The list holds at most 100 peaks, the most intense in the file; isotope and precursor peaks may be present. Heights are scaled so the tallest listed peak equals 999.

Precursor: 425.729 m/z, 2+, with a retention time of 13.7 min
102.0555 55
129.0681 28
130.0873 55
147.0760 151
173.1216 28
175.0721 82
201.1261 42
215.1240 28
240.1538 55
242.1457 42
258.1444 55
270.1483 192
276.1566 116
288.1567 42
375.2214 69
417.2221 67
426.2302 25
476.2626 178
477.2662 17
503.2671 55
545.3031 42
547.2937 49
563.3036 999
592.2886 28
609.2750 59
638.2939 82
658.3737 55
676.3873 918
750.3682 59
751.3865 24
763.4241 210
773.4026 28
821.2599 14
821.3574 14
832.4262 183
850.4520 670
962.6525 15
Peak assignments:
* 276.1566 = y2 +EK
* 375.2214 = y3 +V
* 563.3036 = y5 +ST
* 676.3873 = y6 +I
* 763.4241 = y7 +S
* 175.0721 = b2 +SS
* 288.1567 = b3 +I
* 130.0873 = y1-NH3
* 258.1444 = y2-H2O
* 545.3031 = y5-H2O
* 658.3737 = y6-H2O
* 270.1483 = b3-H2O
* 147.0760 = a2
* 417.2221 = precursor-NH3++
* 850.4520 = precursor
* 102.0555 = imm. E
Match: SSISTVEK
Match confidence: confident, 99%
Modified residues: none | Chemical formula: C35H63N9O15 | Intensity explained: 78% | Backbone bonds with an ion: 5 of 7 | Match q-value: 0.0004 | Neutral mass: 849.443 Da | Order taken from the database: S4-T5, E7-K8

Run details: Digestion: trypsin.